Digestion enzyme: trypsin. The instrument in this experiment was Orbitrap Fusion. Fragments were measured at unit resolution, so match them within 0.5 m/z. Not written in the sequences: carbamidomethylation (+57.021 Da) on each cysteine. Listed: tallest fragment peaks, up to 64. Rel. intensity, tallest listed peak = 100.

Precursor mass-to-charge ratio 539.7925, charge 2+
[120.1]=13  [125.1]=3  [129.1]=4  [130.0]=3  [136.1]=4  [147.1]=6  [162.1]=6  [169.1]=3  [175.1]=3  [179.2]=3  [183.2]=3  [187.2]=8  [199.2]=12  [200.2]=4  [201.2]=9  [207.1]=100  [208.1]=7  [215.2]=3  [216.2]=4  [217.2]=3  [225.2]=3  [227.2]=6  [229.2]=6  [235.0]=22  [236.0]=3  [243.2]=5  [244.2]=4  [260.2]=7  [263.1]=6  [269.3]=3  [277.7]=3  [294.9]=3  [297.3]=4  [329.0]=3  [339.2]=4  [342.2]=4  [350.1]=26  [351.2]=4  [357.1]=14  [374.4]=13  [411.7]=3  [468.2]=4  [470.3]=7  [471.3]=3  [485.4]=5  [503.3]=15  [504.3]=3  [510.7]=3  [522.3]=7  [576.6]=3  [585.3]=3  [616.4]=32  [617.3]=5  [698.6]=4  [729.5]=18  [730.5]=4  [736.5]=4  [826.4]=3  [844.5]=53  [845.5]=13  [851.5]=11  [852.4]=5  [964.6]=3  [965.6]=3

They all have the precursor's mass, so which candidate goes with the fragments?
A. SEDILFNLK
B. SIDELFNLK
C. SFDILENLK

The answer is C.

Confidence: firm
Marked peaks: 120.1 = imm F | 147.1 = y1 | 207.1 = a2 | 235.0 = b2 | 260.2 = y2 | 350.1 = b3 | 351.2 = b3 isotope | 357.1 = y3-17 | 374.4 = y3 | 503.3 = y4 | 504.3 = y4 isotope | 616.4 = y5 | 617.3 = y5 isotope | 729.5 = y6 | 730.5 = y6 isotope | 826.4 = y7-18 | 844.5 = y7 | 845.5 = y7 isotope